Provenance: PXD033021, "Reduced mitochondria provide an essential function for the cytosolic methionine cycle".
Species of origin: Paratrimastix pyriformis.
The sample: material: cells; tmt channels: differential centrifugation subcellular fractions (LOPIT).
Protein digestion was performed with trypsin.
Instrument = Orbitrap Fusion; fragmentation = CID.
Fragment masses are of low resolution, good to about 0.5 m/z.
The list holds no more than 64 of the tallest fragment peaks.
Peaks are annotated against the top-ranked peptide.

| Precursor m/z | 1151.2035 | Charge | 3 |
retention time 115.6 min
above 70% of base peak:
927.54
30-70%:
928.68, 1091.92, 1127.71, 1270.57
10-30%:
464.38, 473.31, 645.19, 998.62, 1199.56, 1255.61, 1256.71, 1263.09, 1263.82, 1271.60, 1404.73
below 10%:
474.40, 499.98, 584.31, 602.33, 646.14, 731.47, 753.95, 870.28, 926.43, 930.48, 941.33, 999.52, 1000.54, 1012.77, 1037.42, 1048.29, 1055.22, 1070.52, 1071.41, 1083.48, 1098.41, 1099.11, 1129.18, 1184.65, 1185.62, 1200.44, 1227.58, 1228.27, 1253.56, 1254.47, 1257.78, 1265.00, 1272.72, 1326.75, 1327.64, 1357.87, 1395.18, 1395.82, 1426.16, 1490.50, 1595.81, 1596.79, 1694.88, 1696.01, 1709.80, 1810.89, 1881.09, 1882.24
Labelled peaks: y6 2+ 464.38; y2 473.31; y2 isotope 474.40; y7 2+ 499.98; y3 602.33; b5 645.19; b5 isotope 646.14; y4 731.47; y6 927.54; y6 isotope 928.68; b8 941.33; y7 998.62; y7 isotope 999.52; b9 1070.52; b9 isotope 1071.41; y18 2+ 1091.92; y8 1127.71; b10 1199.56; b10 isotope 1200.44; b22 2+ 1227.58; b11-NH3 1253.56; y9 1256.71; y9 isotope 1257.78; b23 2+ 1263.09; b11 1270.57; b11 isotope 1271.60; y10 1357.87; b14 1595.81; b14 isotope 1596.79; b15 1694.88; b15 isotope 1696.01
Rank 1: QEEEEPQAEEAPEVVEEAATEEAPVEEPK[+229.1629] (confident)
Modified residues: a TMT 6/10/11-plex tag on K29
Elemental formula: C143[13C]4H228N33[15N]O61
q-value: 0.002
Protein's organism: Paratrimastix pyriformis
Observed mass: 3450.589 Da
Order not fixed by the main ion series: Q1-E5, P6-A8, P12-V14, E16-A19, P24-V25, P28-K29